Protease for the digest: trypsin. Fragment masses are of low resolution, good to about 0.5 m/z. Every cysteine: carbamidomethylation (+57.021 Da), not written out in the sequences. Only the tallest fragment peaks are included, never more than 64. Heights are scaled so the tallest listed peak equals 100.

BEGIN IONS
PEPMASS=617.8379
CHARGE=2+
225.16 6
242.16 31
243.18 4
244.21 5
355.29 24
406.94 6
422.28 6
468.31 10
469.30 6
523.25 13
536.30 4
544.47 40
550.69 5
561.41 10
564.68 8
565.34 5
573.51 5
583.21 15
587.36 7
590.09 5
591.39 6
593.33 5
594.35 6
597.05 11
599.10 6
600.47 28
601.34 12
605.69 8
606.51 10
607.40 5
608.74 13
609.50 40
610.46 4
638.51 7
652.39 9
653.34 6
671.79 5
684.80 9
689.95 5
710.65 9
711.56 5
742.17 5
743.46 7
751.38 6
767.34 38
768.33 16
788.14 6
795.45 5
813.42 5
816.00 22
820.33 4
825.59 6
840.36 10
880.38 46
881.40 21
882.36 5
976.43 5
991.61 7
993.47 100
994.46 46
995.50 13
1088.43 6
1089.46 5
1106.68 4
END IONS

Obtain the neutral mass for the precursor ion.
Evaluating 2 × (m/z − 1.00728) gives 1233.661 Da.

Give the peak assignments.
- b2-17, 225.16
- b2, 242.16
- b3, 355.29
- y3, 422.28
- b4, 468.31
- y4, 523.25
- y9^2, 561.41
- b5-18, 565.34
- b5, 583.21
- prec-18^2, 608.74
- y5, 652.39
- y6, 767.34
- y6 iso1, 768.33
- b7-18, 795.45
- b7, 813.42
- y7, 880.38
- y7 iso1, 881.40
- y8-17, 976.43
- y8, 993.47
- y8 iso1, 994.46
- b9, 1088.43
- b9 iso1, 1089.46

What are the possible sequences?
1) LQLLDETFQK, 0.99

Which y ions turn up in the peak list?
y3, y4, y5, y6, y7, y8 and y9.

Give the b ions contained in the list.
b2, b3, b4, b5, b7 and b9.

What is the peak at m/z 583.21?
m/z 583.21 is identified as b5, representing the first 5 residues (LQLLD), charge 1+.

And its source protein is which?
FYVE, RhoGEF and PH domain-containing protein 1 (A0A8W8LS32), residues 575 to 584; the same sequence is also encoded elsewhere (other genes: 3).